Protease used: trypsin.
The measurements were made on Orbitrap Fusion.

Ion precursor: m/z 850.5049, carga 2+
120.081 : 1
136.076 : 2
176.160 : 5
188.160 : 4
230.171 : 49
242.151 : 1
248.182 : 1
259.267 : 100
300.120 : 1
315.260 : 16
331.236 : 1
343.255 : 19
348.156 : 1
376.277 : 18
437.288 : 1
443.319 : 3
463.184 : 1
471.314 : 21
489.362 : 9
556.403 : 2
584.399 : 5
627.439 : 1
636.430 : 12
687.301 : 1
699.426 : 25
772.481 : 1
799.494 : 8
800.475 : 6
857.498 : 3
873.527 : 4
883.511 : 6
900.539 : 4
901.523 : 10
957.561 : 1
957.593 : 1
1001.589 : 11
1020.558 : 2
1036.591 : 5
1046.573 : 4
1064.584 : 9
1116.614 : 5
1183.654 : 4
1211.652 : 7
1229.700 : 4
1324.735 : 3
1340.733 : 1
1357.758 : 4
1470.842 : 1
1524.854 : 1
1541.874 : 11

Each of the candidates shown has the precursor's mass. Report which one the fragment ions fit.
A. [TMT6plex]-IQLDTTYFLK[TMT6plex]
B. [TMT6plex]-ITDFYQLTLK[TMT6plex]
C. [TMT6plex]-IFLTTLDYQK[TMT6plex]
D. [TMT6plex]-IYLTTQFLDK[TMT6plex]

Candidate A, [TMT6plex]-IQLDTTYFLK[TMT6plex]. How many b and y ions does each candidate match? 18 for A, 6 for B, 4 for C and 4 for D.

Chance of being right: 99%
Fragment ions: 230.171 [intact tag]; 699.426 [b4]; 471.314 [b2]; 343.255 [b1]; 376.277 [y1]; 315.260 [a1]; 636.430 [y3]; 1001.589 [y6]; 901.523 [b6]; 1064.584 [b7]; 489.362 [y2]; 799.494 [y4]; 1211.652 [b8]; 800.475 [b5]; 883.511 [b6-H2O]; 1116.614 [y7]; 584.399 [b3]; 1036.591 [a7]; 1046.573 [b7-H2O]; 1229.700 [y8]; 1357.758 [y9]; 900.539 [y5]; 1183.654 [a8]; 873.527 [a6]; 443.319 [a2]; 1324.735 [b9]; 556.403 [a3]; 136.076 [immonium Y]; 120.081 [immonium F]; 772.481 [a5]; 242.151 [internal QL]; 1340.733 [y9-NH3]